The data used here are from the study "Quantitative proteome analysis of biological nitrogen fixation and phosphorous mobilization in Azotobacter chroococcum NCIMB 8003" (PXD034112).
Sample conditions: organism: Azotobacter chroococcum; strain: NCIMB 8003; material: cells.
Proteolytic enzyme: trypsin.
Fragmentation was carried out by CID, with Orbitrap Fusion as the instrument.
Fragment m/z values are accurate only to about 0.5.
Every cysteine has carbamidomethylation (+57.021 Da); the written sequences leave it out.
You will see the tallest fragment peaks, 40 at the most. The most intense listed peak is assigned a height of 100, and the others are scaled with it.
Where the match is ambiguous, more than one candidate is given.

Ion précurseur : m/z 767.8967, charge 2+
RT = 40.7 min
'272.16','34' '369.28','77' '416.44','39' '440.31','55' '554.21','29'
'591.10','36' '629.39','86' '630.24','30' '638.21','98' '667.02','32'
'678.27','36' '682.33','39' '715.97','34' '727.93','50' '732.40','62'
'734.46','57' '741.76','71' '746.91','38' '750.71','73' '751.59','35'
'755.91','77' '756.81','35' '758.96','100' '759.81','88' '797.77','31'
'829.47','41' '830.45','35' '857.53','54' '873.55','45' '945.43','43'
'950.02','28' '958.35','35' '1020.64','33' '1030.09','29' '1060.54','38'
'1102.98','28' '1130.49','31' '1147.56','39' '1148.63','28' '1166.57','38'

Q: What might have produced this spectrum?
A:
1) FLQSDDFKNAPPR, probability 0.99

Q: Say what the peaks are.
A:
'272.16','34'[y2] '369.28','77'[y3] '416.44','39'[n/a] '440.31','55'[y4] '554.21','29'[y5]
'591.10','36'[n/a] '629.39','86'[n/a] '630.24','30'[n/a] '638.21','98'[n/a] '667.02','32'[n/a]
'678.27','36'[n/a] '682.33','39'[y6] '715.97','34'[n/a] '727.93','50'[n/a] '732.40','62'[n/a]
'734.46','57'[n/a] '741.76','71'[n/a] '746.91','38'[n/a] '750.71','73'[n/a] '751.59','35'[n/a]
'755.91','77'[n/a] '756.81','35'[n/a] '758.96','100'[precursor-H2O²⁺] '759.81','88'[n/a] '797.77','31'[n/a]
'829.47','41'[y7] '830.45','35'[n/a] '857.53','54'[n/a] '873.55','45'[n/a] '945.43','43'[n/a]
'950.02','28'[n/a] '958.35','35'[n/a] '1020.64','33'[n/a] '1030.09','29'[n/a] '1060.54','38'[n/a]
'1102.98','28'[n/a] '1130.49','31'[n/a] '1147.56','39'[n/a] '1148.63','28'[n/a] '1166.57','38'[b10]